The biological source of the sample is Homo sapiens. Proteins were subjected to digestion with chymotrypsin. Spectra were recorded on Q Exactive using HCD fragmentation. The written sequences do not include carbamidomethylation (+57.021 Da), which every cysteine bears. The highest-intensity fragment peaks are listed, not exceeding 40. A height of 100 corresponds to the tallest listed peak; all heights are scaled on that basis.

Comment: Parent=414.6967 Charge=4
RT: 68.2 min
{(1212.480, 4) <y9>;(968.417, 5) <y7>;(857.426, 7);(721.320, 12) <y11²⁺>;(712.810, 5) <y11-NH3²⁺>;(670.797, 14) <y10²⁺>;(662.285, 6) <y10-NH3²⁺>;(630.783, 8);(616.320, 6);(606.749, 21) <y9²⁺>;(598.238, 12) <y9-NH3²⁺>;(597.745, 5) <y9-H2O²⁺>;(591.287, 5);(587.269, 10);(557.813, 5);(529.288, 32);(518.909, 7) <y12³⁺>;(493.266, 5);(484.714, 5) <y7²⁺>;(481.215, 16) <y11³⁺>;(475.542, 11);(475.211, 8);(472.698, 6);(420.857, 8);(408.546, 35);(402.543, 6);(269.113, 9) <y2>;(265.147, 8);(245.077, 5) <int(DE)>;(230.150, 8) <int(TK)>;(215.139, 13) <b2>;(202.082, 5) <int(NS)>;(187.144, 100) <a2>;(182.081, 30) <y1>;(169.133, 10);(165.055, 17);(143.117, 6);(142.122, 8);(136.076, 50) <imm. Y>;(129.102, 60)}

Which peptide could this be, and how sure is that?
TLTKDEYERHNSY
Estimated probability: 0.99

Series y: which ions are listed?
y1, y2, y7, y9, y10, y11 and y12.

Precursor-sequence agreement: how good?
The calculated m/z comes out at 414.6970, for an error of -0.6 ppm.

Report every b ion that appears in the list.
b2.

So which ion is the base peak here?
Ion: a2. m/z: 187.144. Corresponds to the first 2 residues (TL), charge 1+, minus CO.